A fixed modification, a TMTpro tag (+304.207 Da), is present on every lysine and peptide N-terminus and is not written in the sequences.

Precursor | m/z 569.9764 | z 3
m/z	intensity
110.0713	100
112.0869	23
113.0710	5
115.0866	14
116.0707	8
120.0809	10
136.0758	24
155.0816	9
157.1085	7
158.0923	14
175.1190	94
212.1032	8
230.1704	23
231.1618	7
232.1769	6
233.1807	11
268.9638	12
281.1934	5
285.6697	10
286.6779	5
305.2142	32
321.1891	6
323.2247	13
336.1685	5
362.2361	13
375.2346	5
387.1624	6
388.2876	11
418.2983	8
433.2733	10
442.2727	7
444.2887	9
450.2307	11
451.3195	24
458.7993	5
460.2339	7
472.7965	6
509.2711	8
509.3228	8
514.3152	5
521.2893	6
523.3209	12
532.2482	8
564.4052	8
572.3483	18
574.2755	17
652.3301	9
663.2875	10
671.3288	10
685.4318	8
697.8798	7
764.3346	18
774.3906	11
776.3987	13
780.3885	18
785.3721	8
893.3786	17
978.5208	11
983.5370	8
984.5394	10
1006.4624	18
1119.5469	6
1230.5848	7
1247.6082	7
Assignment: RQILETMQNDR (0.99)
Formula: C64[13C]7H123N21[15N]2O23S; Calculated mass: 1706.9058 Da; Mass error: +0.9 ppm; Share of listed intensity explained: 38%; Backbone bonds with an ion: 8 of 10; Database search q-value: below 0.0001; Protein: Golgin subfamily A member 2 (GOLGA2, Q08379); Position in protein: 522-532; Taxon: Homo sapiens; Residues the ladder does not order: Q8-D10
Fragment annotation: 175.1190 = y1 | 305.2142 = intact tag | 112.0869 = immonium R-17 | 572.3483 = b2-17 | 1006.4624 = y8 | 764.3346 = y6 | 893.3786 = y7 | 158.0923 = y1-17 | 523.3209 = b6^2 | 663.2875 = y5 | 532.2482 = y4 | 685.4318 = b3-17 | 157.1085 = y1-18 | 1247.6082 = y10 | 231.1618 = b1^2 | 1230.5848 = y10-17 | 472.7965 = b5^2 | 1119.5469 = y9 | 387.1624 = y3-17 | 286.6779 = b2-17^2 | 514.3152 = b6-18^2

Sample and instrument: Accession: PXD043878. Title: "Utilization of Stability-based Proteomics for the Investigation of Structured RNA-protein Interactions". The sample originates from Homo sapiens. Sample details: strain: LNCaP; material: nuclear lysate. The digest was prepared with trypsin. The measurements used Orbitrap Exploris 480 as the mass spectrometer and HCD for fragmentation.